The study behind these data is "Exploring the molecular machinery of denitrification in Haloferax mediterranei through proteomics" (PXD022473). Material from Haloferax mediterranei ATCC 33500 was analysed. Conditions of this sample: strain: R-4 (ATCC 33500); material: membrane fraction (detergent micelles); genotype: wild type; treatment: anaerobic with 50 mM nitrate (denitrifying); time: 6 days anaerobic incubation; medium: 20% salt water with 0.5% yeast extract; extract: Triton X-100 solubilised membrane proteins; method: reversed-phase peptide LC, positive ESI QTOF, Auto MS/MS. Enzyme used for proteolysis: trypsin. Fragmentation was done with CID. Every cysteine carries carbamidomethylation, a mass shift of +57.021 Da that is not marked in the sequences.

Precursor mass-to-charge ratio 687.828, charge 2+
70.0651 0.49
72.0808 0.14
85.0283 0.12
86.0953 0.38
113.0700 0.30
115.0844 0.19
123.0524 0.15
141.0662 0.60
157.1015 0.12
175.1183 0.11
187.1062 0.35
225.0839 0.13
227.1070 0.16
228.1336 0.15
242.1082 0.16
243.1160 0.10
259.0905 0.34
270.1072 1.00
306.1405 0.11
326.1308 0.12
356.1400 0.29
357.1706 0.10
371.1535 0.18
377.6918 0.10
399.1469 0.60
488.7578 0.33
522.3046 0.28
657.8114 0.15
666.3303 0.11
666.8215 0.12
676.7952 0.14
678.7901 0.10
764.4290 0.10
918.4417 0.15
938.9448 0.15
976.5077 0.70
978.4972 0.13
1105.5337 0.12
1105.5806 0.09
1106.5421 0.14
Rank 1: (+43.01)-PEEPDIELSFR (confidence 85%)
Modified residues: carbamylation on the N-terminus
Molecular formula: C60H91N15O22
Monoisotopic mass: 1373.6463 Da
Explained intensity: 61%
Backbone bonds with an ion: 6 of 10
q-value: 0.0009
Species: Haloferax mediterranei
Fragment assignments:
y1: 175.1183
y4: 522.3046
y6: 764.4290
y8: 976.5077
y8^2+: 488.7578
y9: 1105.5337
b1: 141.0662
b2: 270.1072
b3: 399.1469
a1: 113.0700
a3: 371.1535
int. EE: 259.0905
Imm-P: 70.0651
Imm-L/I: 86.0953
y9 iso1: 1106.5421